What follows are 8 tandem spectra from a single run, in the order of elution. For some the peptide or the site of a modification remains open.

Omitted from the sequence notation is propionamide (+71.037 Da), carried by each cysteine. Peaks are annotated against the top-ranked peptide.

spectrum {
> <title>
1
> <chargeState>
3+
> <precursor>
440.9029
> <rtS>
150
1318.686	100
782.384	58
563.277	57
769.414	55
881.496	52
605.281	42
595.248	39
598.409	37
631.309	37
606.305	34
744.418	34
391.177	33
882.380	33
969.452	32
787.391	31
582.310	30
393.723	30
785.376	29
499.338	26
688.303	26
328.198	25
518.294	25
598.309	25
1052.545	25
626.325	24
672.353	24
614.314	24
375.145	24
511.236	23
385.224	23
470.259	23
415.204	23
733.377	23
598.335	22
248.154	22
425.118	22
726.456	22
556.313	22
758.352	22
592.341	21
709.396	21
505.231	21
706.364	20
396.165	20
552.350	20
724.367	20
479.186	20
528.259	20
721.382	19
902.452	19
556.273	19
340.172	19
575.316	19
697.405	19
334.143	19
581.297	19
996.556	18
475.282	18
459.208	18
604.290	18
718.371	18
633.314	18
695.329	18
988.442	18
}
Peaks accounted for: none
Peptide call: no confident match

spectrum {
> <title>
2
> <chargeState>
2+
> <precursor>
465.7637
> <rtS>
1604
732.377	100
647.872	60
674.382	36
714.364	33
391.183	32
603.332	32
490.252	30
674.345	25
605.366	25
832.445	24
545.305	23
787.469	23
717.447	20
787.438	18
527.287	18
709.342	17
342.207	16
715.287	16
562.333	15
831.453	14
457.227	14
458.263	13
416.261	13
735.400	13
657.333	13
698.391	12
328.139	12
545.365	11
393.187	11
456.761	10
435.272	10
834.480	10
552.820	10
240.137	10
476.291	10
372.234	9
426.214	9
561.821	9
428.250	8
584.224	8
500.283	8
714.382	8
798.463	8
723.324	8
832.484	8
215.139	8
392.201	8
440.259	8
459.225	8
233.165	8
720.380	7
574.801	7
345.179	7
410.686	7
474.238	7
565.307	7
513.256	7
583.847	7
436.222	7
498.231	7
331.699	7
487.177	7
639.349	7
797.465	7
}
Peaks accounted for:
391.183 → y3+ +DEK
490.252 → y4+ +V
603.332 → y5+ +I
732.377 → y6+ +E
831.453 → y7+ +V
714.364 → y6-H2O+
456.761 → precursor-H2O++
457.227 → internal EIVD
Peptide call: VVEIVDEK 90%
Modifications: none; Elemental formula: C41H71N9O15; Precursor mass error: +6.3 ppm

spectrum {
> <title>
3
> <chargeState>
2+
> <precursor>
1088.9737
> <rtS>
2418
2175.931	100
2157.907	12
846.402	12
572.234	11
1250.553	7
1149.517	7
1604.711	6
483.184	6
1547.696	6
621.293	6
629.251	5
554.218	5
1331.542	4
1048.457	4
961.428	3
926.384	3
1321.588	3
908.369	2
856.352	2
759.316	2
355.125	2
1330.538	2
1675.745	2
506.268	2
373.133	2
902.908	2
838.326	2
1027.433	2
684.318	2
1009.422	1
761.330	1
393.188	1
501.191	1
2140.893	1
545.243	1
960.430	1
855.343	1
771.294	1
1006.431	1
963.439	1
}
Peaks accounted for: none
Peptide call: no peptide assigned
Seems to contain ions of: EENQAGPEATTSDPQDLDMK, 2+, precursor 1088.47. Ions: b3+ 373.133, b4+ 501.191, y4+ 506.268, b5+ 572.234, y5+ 621.293, b6+ 629.251, y7+ 846.402, b8+ 855.343, b9+ 926.384, y8+ 961.428, b10+ 1027.433, y9+ 1048.457, y11+ 1250.553, y12+ 1321.588, b13+ 1330.538, y14+ 1547.696, y15+ 1604.711, y16+ 1675.745

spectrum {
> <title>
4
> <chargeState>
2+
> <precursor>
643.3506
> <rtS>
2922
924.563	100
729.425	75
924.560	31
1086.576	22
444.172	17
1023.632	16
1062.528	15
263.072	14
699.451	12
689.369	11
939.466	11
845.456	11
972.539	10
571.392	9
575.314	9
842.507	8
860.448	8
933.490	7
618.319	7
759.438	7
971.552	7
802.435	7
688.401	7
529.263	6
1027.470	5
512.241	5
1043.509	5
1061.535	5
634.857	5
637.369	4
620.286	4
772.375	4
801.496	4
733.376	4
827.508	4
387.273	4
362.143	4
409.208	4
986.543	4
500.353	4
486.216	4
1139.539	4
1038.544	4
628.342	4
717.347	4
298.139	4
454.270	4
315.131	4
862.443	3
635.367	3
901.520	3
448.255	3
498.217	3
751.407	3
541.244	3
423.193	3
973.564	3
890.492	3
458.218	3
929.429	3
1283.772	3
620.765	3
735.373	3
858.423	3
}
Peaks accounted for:
827.508 → y8+
924.560 → y9+ +P
1023.632 → y10+ +V
263.072 → b2+ +M(+15.99)D
362.143 → b3+ +V
454.270 → y9-NH3++
Peptide call: M(+15.99)DVPPAILATNK 35%

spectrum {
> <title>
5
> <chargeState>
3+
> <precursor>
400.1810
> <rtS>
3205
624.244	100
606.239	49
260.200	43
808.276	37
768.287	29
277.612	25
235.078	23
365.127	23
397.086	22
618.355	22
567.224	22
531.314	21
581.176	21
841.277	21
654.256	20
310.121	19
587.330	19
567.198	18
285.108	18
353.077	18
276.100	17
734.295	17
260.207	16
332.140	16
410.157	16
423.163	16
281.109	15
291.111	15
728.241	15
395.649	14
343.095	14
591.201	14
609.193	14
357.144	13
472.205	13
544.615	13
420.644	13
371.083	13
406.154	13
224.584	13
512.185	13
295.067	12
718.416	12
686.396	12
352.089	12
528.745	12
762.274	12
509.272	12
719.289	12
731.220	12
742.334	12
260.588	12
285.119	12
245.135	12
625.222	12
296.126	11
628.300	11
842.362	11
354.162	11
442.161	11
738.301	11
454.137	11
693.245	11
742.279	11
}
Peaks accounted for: none
Peptide call: unassigned

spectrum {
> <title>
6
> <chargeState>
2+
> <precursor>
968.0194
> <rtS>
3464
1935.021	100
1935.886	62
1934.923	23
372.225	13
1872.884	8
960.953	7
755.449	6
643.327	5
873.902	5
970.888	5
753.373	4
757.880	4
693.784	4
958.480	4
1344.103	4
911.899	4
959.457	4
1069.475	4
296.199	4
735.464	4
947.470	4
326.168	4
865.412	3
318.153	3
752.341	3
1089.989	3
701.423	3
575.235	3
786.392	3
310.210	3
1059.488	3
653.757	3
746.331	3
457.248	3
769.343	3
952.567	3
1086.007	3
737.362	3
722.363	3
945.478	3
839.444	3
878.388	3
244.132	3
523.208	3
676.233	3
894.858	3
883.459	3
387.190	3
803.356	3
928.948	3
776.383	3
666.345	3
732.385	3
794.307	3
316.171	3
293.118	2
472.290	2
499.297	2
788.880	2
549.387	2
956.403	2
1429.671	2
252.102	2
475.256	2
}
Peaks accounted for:
372.225 → y3+ +PQK
755.449 → y7+
752.341 → b7+
865.412 → b8+ +I
1935.021 → precursor+
Peptide call: HNVADSQITTIGNLVPQK 30%

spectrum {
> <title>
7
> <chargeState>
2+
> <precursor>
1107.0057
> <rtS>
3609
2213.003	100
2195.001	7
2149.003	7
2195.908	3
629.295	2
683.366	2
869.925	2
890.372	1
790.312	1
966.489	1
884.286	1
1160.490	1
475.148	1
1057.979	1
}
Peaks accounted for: none
Peptide call: unknown

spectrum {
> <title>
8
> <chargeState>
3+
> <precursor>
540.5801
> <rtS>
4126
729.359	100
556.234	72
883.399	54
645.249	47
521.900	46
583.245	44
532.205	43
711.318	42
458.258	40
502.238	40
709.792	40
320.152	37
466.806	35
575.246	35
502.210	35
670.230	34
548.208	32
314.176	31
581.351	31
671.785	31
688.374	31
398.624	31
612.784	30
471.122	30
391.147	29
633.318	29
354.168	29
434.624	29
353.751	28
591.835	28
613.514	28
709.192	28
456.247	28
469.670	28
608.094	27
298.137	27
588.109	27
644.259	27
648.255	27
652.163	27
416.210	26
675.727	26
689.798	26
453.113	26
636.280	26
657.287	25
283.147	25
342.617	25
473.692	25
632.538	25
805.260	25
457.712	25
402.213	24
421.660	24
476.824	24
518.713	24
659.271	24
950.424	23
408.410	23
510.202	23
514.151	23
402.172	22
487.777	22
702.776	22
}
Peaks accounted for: none
Peptide call: not identified

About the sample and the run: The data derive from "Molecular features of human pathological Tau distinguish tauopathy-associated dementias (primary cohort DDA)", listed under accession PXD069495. The sample comes from Homo sapiens. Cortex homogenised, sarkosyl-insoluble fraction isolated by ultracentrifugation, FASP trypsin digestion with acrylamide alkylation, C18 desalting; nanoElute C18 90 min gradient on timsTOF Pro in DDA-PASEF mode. Recorded for this sample: material: cerebral cortex; clinical group: chronic traumatic encephalopathy; extract: sarkosyl-insoluble fraction. enzyme=trypsin. Acquisition instrument: timsTOF Pro.